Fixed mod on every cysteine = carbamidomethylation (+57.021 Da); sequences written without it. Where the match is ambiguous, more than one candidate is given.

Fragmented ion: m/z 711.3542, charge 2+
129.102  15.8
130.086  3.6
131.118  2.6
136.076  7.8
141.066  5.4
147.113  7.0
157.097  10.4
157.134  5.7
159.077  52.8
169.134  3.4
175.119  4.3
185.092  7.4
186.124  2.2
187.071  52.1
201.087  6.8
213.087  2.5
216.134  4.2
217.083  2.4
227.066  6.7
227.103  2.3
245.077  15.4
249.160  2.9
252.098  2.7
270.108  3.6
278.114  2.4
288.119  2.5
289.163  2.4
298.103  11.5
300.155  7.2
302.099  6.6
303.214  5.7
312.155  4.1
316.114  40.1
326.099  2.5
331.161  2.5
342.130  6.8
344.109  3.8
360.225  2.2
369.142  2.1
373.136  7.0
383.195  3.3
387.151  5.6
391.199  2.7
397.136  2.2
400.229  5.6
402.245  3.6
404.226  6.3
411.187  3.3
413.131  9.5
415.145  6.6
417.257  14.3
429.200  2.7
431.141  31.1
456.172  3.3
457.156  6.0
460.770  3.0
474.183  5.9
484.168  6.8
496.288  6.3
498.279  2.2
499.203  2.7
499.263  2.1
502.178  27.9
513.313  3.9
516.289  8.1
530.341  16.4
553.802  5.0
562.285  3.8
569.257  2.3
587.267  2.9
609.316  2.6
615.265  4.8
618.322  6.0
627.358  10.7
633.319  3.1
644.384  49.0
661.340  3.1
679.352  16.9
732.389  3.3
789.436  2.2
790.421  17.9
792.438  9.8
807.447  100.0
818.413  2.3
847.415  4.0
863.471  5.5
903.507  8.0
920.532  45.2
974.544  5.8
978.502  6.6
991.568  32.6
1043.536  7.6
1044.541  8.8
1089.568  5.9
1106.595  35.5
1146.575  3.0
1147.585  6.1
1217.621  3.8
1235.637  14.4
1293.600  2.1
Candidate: DAEDALYNLNRK, very strong, 99%
Calculated mass: 1420.6947 Da
Explained intensity: 76%
Bond coverage: 10 of 11
Protein: Serine/arginine-rich splicing factor 12 (SRSF12, Q8WXF0)
Protein positions: 63-74
Species: Homo sapiens
Measured neutral mass: 1420.694 Da
Fragment ions: 129.102 is y1-H2O; 130.086 is y1-NH3; 136.076 is imm(Y); 147.113 is y1; 159.077 is a2; 187.071 is b2; 201.087 is AE internal; 217.083 is ED-CO internal; 227.066 is ED-H2O internal; 245.077 is ED internal; 278.114 is YN internal; 288.119 is a3; 298.103 is b3-H2O; 300.155 is DAL internal; 303.214 is y2; 316.114 is b3; 387.151 is AEDA internal; 391.199 is LYN internal; 400.229 is y3-NH3; 404.226 is y6(2+); 413.131 is b4-H2O; 417.257 is y3; 429.200 is EDAL internal; 431.141 is b4; 460.770 is y7(2+); 474.183 is a5; 484.168 is b5-H2O; 496.288 is y8(2+); 498.279 is NLNR internal; 502.178 is b5; 513.313 is y4-NH3; 530.341 is y4; 553.802 is y9(2+); 587.267 is a6; 609.316 is y10-H2O(2+); 615.265 is b6; 618.322 is y10(2+); 627.358 is y5-NH3; 644.384 is y5; 790.421 is y6-NH3; 807.447 is y6; 903.507 is y7-NH3; 920.532 is y7; 974.544 is y8-NH3; 991.568 is y8; 1089.568 is y9-NH3; 1106.595 is y9; 1217.621 is y10-H2O; 1235.637 is y10

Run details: Sample species: Homo sapiens. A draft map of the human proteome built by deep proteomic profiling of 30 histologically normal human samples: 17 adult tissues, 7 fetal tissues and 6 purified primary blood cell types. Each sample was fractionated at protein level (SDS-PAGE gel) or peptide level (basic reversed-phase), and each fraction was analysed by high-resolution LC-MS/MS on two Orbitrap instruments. The sample: clinical group: histologically normal; time: adult; material: testis; extract: basic reversed-phase peptide fractionation; method: basic reversed-phase fractionation, LTQ Orbitrap Elite; fraction: 01. Proteolysis: trypsin. Dissociation method: HCD.